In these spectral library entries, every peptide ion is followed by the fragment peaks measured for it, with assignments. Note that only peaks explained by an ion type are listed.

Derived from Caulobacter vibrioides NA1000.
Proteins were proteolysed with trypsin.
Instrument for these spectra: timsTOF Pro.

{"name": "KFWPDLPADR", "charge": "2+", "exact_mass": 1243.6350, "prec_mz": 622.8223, "mzs": [258.1599, 276.1701, 277.1552, 334.1533, 434.2570, 441.2094, 444.2392, 458.2356, 462.2485, 571.3195, 609.2896, 674.3268, 686.3451, 766.3650, 783.3977, 787.4150, 952.4487, 969.4776, 1116.5458, 1244.6416], "intensities": [4, 4, 5, 2, 5, 5, 6, 9, 28, 32, 4, 5, 10, 3, 81, 2, 6, 44, 14, 100], "label": ["b2-18", "b2", "y5-18^2", "int(FW)", "a3", "y4-17", "b3-18", "y4", "b3", "y5", "int(PDLPAD)", "b5", "y6", "y7-17", "y7", "b6", "y8-17", "y8", "y9", "precursor"]}
Estimated confidence: almost certain

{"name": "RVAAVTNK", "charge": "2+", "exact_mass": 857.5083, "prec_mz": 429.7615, "mzs": [261.1566, 345.1752, 362.2008, 370.2557, 398.2499, 480.2905, 497.3176, 570.3697, 580.3550, 598.3637, 684.4130, 712.3975], "intensities": [5, 9, 10, 30, 65, 12, 100, 51, 38, 85, 11, 72], "label": ["y2", "y3-17", "y3", "a4", "b4", "b5-17", "b5", "a6", "b6-18", "b6", "a7", "b7"]}
Estimated confidence: highly likely